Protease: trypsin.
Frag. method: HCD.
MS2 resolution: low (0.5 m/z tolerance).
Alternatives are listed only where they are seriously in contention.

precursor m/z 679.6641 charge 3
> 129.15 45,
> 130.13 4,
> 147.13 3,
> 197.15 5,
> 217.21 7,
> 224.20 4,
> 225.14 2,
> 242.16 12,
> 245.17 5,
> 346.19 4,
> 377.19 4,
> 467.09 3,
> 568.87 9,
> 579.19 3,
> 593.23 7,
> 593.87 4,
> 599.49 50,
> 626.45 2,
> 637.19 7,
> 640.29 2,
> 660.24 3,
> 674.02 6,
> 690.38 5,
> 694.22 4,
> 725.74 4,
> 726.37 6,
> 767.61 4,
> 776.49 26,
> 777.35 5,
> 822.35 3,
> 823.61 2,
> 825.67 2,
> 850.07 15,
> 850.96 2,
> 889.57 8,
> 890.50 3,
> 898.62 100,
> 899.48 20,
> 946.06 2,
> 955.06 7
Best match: KLPFTAGAN[Deamidated]GEQKDSDTEK, 90%; alternatively KLPFTAGANGEQ[Deamidated]KDSDTEK, 5%
Mods: deamidation on N9; Monoisotopic mass: 2035.9698 Da; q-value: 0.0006
Annotated peaks (first sequence):
> 129.15 45 y1-H2O,
> 130.13 4 n/a,
> 147.13 3 y1,
> 197.15 5 n/a,
> 217.21 7 n/a,
> 224.20 4 b2-H2O,
> 225.14 2 n/a,
> 242.16 12 b2,
> 245.17 5 n/a,
> 346.19 4 n/a,
> 377.19 4 y3,
> 467.09 3 n/a,
> 568.87 9 y10(2+),
> 579.19 3 y5,
> 593.23 7 n/a,
> 593.87 4 n/a,
> 599.49 50 y17(3+) or b12-H2O(2+),
> 626.45 2 n/a,
> 637.19 7 n/a,
> 640.29 2 b6-H2O,
> 660.24 3 n/a,
> 674.02 6 n/a,
> 690.38 5 y13(2+),
> 694.22 4 y6,
> 725.74 4 y14(2+),
> 726.37 6 n/a,
> 767.61 4 n/a,
> 776.49 26 y15(2+),
> 777.35 5 n/a,
> 822.35 3 y7,
> 823.61 2 n/a,
> 825.67 2 n/a,
> 850.07 15 y16(2+),
> 850.96 2 n/a,
> 889.57 8 y17-H2O(2+),
> 890.50 3 n/a,
> 898.62 100 y17(2+),
> 899.48 20 n/a,
> 946.06 2 n/a,
> 955.06 7 y18(2+)